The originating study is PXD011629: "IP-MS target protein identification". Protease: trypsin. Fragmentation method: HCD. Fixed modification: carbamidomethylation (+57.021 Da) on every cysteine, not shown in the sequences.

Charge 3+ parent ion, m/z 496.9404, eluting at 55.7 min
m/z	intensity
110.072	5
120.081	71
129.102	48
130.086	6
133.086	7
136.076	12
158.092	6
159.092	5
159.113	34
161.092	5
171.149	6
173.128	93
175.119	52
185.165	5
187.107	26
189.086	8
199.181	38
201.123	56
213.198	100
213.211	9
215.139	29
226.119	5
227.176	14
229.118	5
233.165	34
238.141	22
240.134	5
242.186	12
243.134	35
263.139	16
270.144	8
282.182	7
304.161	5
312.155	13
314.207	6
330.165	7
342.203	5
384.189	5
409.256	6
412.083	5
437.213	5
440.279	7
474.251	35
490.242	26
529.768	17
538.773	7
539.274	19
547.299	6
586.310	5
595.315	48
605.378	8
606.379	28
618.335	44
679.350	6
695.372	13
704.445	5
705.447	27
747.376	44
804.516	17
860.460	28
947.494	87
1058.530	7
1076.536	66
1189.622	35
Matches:
1) VSILESLEKWER, secure
Elemental formula: C67H109N17O21
Theoretical neutral mass: 1487.7984 Da
Explained intensity: 62%
Cleavages seen: 11 of 11
Source protein: cAMP-dependent protein kinase type I-beta regulatory subunit (PRKAR1B, P31321)
Position in protein: 253-264
Species: Homo sapiens
Observed mass: 1487.799 Da
Ion assignments:
m/z 175.119: y1
m/z 304.161: y2
m/z 490.242: y3
m/z 618.335: y4
m/z 747.376: y5
m/z 860.460: y6
m/z 947.494: y7
m/z 474.251: y7^2+
m/z 1076.536: y8
m/z 538.773: y8^2+
m/z 1189.622: y9
m/z 595.315: y9^2+
m/z 695.372: y11^2+
m/z 187.107: b2
m/z 158.092: y1-NH3
m/z 1058.530: y8-H2O
m/z 529.768: y8-H2O^2+
m/z 586.310: y9-H2O^2+
m/z 282.182: b3-H2O
m/z 159.113: a2
m/z 173.128: internal SI-CO
m/z 199.181: internal IL-CO
m/z 201.123: internal SI
m/z 215.139: internal LE-CO
m/z 227.176: internal IL
m/z 243.134: internal LE
m/z 312.155: internal LES-H2O
m/z 314.207: internal SIL
m/z 330.165: internal LES
m/z 159.092: immonium W